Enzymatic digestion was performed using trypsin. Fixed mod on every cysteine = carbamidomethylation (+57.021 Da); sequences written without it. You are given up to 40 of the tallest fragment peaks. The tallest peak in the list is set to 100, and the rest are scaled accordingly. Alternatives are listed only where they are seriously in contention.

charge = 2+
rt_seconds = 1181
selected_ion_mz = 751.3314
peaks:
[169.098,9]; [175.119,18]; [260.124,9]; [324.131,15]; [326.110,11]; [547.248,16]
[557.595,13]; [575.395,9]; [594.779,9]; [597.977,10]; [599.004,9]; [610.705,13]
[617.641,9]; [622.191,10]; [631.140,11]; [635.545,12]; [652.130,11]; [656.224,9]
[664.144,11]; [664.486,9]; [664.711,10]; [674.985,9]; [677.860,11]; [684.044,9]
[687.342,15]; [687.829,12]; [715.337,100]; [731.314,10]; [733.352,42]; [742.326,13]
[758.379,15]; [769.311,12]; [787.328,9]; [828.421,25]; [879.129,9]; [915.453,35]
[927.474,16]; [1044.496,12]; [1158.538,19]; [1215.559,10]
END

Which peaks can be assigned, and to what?
y1+ = 175.12, y5+ = 547.25, y7+ = 715.34, y8+ = 828.42, y9+ = 915.45, y10+ = 1044.50, y12+ = 1158.54, y13+ = 1215.56, b10+ = 787.33, b5-H2O+ = 326.11, b9-H2O+ = 656.22, b10-H2O+ = 769.31, parent-H2O++ = 742.33, PA internal = 169.10

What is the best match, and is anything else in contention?
GGDGGGGESLPAGEADR
Reliability: very strong, 99%

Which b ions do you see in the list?
b10.

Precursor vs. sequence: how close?
m/z (calc) = 751.3293; error = +2.8 ppm.

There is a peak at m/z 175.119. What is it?
The ion y1+ accounts for m/z 175.119: the last residue (R), charge 1+.

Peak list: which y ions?
y1, y5, y7, y8, y9, y10, y12 and y13.